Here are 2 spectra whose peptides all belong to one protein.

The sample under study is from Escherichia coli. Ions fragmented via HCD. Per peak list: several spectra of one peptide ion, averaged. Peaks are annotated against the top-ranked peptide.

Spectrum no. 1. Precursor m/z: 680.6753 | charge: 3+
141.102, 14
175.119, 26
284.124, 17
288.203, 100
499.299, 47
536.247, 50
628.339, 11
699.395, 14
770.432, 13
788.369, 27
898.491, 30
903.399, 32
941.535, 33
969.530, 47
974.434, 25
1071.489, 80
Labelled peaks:
  1071.489 y_9
  536.247 y_9++
  499.299 y_4
  969.530 b_10
  941.535 a_10
  903.399 y_7
  898.491 b_9
  788.369 y_6
  175.119 y_1
  974.434 y_8
  284.124 int(PAD)
  699.395 b_6
  770.432 b_7
  628.339 y_5
Proposed sequence: VRQAMIAAGAPADC(cam)EPQVR [99%]

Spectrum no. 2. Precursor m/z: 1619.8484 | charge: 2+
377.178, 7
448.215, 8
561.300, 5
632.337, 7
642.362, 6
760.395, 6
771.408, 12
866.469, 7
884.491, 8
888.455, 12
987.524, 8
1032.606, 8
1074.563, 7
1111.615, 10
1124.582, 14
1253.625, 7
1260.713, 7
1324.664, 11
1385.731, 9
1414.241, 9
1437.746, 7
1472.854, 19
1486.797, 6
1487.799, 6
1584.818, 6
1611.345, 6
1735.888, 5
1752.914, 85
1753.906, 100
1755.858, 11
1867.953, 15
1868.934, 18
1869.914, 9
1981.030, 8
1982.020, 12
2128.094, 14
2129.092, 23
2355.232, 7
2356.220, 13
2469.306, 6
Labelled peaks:
  1753.906 y_16 isotope
  1752.914 y_16
  2129.092 y_19 isotope
  2128.094 y_19
  1124.582 y_10
  2356.220 y_21 isotope
  771.408 b_8
  888.455 y_8
  1982.020 y_18 isotope
  1324.664 y_12
  1111.615 b_11
  1981.030 y_18
  448.215 y_4
  987.524 y_9
  884.491 b_9
  1437.746 y_13
  2355.232 y_21
  1253.625 y_11
  377.178 y_3
  632.337 y_6
  1611.345 p-NH3++
  1487.799 b_14 isotope
  1584.818 y_14
  1486.797 b_14
  642.362 int(PGFINI)
  760.395 y_7
  561.300 y_5
  1735.888 y_16-NH3
Proposed sequence: VEIAGPGFINIFLDPAFLAEHVQQALASDR [99%]

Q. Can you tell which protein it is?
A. Arginine--tRNA ligase (argS, P11875).

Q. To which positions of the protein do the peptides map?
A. VRQAMIAAGAPADCEPQVR (11-29), VEIAGPGFINIFLDPAFLAEHVQQALASDR (75-104).

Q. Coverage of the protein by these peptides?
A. Covered residues: 49/577 (8%).